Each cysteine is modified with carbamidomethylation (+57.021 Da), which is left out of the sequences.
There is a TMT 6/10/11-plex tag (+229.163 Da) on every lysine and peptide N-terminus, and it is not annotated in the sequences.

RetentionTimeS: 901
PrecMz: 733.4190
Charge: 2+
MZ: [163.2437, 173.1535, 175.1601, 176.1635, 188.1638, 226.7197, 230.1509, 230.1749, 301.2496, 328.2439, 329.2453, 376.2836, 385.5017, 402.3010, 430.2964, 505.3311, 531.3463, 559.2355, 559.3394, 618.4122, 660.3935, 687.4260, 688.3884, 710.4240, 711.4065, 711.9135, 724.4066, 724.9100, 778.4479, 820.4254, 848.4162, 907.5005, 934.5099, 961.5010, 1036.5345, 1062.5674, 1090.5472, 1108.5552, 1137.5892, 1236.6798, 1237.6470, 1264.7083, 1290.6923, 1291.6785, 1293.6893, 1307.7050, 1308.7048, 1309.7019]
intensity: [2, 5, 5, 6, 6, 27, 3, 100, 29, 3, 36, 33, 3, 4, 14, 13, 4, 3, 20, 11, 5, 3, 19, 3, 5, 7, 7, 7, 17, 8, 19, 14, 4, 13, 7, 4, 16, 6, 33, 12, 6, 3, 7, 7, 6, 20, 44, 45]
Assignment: VTEECLEK (99%)
Modified residues: only the fixed ones; Elemental formula: C57[13C]8H110N12[15N]2O21S; Monoisotopic mass: 1464.7900 Da; Share of listed intensity explained: 64%; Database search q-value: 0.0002; Precursor neutral mass: 1464.823 Da; Order taken from the database: none
Interpreted peaks:
ion	m/z
whole tag	230.17
b_1	329.25
y_1	376.28
y_7	1137.59
a_1	301.25
b_3	559.34
b_5	848.42
b_4	688.39
y_4	778.45
b_7	1090.55
y_5	907.50
b_2	430.30
b_6	961.50
y_2	505.33
y_3	618.41
a_5	820.43
precursor-NH3++	724.91
precursor-H2O++	724.41
y_6	1036.53
a_4	660.39
a_3	531.35
a_7	1062.57
a_2	402.30

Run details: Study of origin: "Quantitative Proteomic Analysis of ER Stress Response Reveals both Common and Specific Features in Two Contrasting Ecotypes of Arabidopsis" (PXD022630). The sample was sourced from Arabidopsis thaliana. Recorded for this sample: material: whole seedlings. Proteolysis was carried out with trypsin. Measured on Q Exactive (HCD).